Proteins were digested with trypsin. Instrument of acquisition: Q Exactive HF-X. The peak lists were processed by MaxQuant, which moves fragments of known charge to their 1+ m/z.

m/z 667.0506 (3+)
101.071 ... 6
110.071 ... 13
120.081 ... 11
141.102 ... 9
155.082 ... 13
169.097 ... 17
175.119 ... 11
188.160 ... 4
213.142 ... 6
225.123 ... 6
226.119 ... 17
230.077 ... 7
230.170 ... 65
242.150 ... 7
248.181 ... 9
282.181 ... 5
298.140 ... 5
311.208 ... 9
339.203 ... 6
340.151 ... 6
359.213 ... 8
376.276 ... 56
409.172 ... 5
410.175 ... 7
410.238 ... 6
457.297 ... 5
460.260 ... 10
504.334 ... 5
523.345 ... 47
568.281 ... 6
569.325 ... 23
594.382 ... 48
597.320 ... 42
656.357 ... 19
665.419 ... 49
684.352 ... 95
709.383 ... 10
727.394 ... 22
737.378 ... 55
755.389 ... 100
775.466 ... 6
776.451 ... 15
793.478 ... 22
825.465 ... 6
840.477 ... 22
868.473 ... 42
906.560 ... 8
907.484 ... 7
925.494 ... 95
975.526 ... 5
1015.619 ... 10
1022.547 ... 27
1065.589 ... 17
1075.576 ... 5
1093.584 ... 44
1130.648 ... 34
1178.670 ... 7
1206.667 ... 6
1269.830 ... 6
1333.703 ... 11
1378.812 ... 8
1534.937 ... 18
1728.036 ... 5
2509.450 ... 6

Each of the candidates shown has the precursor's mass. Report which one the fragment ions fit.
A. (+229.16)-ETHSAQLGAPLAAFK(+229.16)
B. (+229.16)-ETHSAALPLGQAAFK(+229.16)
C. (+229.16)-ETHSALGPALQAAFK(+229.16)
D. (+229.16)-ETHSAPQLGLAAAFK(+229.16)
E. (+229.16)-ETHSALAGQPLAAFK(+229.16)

Best fit: C
The b and y ions that match come to 9 for A, 11 for B, 16 for C, 11 for D and 10 for E.

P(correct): 99%
Annotated peaks: 755.389 b5, 684.352 b4, 925.494 b7, 230.170 tag ion, 376.276 y1, 737.378 b5-H2O, 665.419 y4, 594.382 y3, 523.345 y2, 1093.584 b9, 597.320 b3, 868.473 b6, 1022.547 b8, 569.325 a3, 840.477 a6, 793.478 y5, 727.394 a5, 656.357 a4, 169.097 PA internal, 226.119 GPA internal, 1065.589 a9, 776.451 y5-NH3, 110.071 imm H, 155.082 GP internal, 120.081 imm F, 460.260 b2, 141.102 PA-CO internal, 906.560 y6, 359.213 b1, 242.150 LQ internal, 907.484 b7-H2O, 1178.670 a10, 1206.667 b10, 410.238 PALQ internal, 339.203 ALGP internal, 101.071 imm Q, 282.181 PAL internal, 1075.576 b9-H2O